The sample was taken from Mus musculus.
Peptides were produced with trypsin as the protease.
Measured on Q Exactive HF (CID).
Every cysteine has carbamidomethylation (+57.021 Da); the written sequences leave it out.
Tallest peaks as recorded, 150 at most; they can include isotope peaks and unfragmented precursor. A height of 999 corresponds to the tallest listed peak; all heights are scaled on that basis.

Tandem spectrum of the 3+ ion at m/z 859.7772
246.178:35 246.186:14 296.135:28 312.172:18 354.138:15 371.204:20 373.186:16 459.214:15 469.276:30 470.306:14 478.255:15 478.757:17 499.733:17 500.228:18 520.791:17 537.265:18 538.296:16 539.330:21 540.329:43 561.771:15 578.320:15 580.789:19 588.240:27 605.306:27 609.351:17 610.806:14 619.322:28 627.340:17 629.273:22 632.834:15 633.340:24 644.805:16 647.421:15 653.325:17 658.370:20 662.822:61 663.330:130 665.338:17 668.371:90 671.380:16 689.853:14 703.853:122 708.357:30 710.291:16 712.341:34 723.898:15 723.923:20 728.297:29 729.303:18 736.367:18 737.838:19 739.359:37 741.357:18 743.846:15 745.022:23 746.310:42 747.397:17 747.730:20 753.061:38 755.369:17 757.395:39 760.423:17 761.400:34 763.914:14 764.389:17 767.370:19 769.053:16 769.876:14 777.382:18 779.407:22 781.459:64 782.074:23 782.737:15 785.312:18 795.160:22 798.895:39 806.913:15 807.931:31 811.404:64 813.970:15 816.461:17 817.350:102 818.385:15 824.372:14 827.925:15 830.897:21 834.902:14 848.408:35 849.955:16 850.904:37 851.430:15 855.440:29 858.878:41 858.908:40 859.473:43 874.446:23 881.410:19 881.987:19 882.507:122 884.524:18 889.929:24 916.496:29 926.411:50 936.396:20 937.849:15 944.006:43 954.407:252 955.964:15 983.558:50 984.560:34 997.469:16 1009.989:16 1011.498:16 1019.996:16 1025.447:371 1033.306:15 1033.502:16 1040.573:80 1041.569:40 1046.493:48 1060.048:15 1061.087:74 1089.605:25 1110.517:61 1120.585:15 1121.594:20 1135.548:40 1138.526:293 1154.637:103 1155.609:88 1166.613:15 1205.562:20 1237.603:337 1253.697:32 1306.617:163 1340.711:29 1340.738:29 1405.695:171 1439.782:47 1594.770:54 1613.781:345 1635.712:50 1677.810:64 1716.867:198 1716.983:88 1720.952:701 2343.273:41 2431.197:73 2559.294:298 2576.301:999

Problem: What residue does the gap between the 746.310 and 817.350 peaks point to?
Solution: They sit 71.040 apart, and that matches alanine (A) (residue mass 71.037).

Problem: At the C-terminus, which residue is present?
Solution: Lysine [K].

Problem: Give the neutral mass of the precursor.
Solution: 2576.310 Da, found by subtracting 1.00728 from the m/z and multiplying the difference by 3.

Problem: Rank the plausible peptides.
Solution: FSSHESAAHAIVSVNGTTIEGHVVK
Confidence: almost certain

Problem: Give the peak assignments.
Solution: 246.178 (y2), 539.330 (y5), 668.371 (y6), 781.459 (y7), 882.507 (y8), 983.558 (y9), 1040.573 (y10), 520.791 (y10++), 1154.637 (y11), 1253.697 (y12), 627.340 (y12++), 1340.711 (y13), 1439.782 (y14), 916.496 (y18++), 1060.048 (y21++), 588.240 (b5), 746.310 (b7), 817.350 (b8), 954.407 (b9), 1025.447 (b10), 1138.526 (b11), 1237.603 (b12), 662.822 (b13++), 712.341 (b14++), 1594.770 (b16), 848.408 (b17++), 1019.996 (b20++), 2431.197 (b24), 728.297 (b7-H2O), 936.396 (b9-H2O), 1306.617 (b13-H2O), 1405.695 (b14-H2O), 1677.810 (b17-H2O), 889.929 (b18-H2O++), 1011.498 (b20-NH3++), 926.411 (a9), 729.303 (b7-H2O iso1), 984.560 (y9 iso1), 1041.569 (y10 iso1)

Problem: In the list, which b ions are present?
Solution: b5, b7, b8, b9, b10, b11, b12, b13, b14, b16, b17, b20 and b24.

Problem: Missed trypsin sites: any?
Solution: Count: 0.

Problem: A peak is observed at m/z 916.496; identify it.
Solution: The signal at m/z 916.496 corresponds to y18++, namely the last 18 residues (AHAIVSVNGTTIEGHVVK), charge 2+.

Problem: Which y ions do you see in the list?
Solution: y2, y5, y6, y7, y8, y9, y10, y11, y12, y13, y14, y18 and y21.